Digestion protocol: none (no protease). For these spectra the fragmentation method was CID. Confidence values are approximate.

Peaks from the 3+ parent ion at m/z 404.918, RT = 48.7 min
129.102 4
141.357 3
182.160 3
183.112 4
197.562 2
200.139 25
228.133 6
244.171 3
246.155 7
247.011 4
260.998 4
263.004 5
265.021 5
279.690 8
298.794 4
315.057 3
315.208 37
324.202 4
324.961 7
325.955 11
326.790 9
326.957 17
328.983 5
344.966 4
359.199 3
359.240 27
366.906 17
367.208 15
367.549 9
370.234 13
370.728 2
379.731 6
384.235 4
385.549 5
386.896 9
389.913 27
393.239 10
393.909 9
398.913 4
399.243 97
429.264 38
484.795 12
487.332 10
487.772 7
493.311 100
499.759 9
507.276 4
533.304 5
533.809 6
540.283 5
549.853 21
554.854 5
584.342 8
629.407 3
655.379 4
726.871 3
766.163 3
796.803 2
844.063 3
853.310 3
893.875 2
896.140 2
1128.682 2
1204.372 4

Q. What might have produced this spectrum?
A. NLKVEAAKIAR, probability 99%

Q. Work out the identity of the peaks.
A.
a2 200.139
b2 228.133
y4^2 244.171
y2 246.155
y5^2 279.690
y6^2 315.208
y3 359.240
y10^3 366.906
y7-H2O^2 370.728
y7^2 379.731
parent-H2O^3 398.913
parent-NH3^3 399.243
y8^2 429.264
y9-NH3^2 484.795
y4 487.332
y9^2 493.311
y10^2 549.853
b5 584.342
y6 629.407
b6 655.379